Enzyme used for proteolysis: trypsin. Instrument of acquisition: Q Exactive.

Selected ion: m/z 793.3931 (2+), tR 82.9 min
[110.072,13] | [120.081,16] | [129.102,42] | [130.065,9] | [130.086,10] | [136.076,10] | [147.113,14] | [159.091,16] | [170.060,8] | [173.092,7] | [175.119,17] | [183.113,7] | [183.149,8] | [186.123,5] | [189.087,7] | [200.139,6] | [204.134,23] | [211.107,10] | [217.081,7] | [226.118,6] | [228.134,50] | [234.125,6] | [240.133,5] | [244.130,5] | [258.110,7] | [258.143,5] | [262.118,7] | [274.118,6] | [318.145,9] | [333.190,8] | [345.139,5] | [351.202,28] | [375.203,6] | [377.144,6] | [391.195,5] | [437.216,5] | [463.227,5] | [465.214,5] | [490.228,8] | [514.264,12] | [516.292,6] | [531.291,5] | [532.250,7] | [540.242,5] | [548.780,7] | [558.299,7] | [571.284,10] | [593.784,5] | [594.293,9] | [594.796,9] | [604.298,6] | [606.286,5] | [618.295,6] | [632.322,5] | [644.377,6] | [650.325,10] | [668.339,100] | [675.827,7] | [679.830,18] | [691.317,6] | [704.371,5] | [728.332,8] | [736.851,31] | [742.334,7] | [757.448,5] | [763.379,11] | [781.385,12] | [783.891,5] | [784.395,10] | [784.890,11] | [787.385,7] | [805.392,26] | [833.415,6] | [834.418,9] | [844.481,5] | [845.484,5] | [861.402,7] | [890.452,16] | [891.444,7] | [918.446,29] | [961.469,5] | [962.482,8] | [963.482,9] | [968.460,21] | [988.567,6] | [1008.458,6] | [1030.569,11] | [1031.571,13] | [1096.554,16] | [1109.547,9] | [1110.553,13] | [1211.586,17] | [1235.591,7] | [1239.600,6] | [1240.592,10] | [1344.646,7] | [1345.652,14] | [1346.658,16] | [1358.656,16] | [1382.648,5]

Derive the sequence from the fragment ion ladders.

With a charge of 2+, the precursor at m/z 793.3931 amounts to 1584.772 Da as a neutral molecule.

y series, C-terminal residue first, counted from water plus a proton (19.018):
y1 147.113: +128.095 = K
y2 204.134: +57.021 = G
y3 351.202: +147.068 = F
y4 514.264: +163.062 = Y
y5 571.284: +57.020 = G
y6 668.339: +97.055 = P
y7 805.392: +137.053 = H
y8 968.460: +163.068 = Y
y9 1096.554: +128.094 = K
y10 1211.586: +115.032 = D
y11 1358.656: +147.070 = F
Last y ion to whole peptide (MH+): 227.12 = possibly A + R, or L/I + N, or Q + V

From a start of one proton (1.007), the b ions read from the N-terminal end:
b2 228.134: +227.127 = possibly A + R, or L/I + N, or Q + V
b3 375.203: +147.069 = F
b4 490.228: +115.025 = D
b6 781.385: +291.157 = possibly K + Y
b7 918.446: +137.061 = H
b(n) 1235.591: +317.145 = residues not identified by this step
b(n) 1382.648: +147.057 = F
Step from the last b ion to MH+ less water: 185.12 = possibly G + K

So far the sequence reads <227.127>FDKYHPGYFGK, with masses in place of the unread parts.

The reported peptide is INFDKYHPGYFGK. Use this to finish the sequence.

IN weighs 227.127, for the gap of 227.127.
Calculated mass 1584.773 Da; observed 1584.772 Da.

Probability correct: 0.99
What each peak is: y1+ at 147.11, y2+ at 204.13, y3+ at 351.20, y4+ at 514.26, y5+ at 571.28, y6+ at 668.34, y7+ at 805.39, y8+ at 968.46, y9+ at 1096.55, y9++ at 548.78, y10+ at 1211.59, y11+ at 1358.66, y11++ at 679.83, y12++ at 736.85, b2+ at 228.13, b3+ at 375.20, b4+ at 490.23, b6+ at 781.39, b6++ at 391.20, b7+ at 918.45, b10+ at 1235.59, b10++ at 618.30, b11+ at 1382.65, y1-H2O+ at 129.10, y1-NH3+ at 130.09, y2-H2O+ at 186.12, y3-H2O+ at 333.19, y12-NH3++ at 728.33, b2-NH3+ at 211.11, b6-H2O+ at 763.38, a2+ at 200.14, a7+ at 890.45, internal NF-CO at 234.13, internal DK at 244.13, internal NF at 262.12, internal PGY at 318.15, internal NFD at 377.14, internal PGYF at 465.21, imm(H) at 110.07, imm(F) at 120.08, imm(Y) at 136.08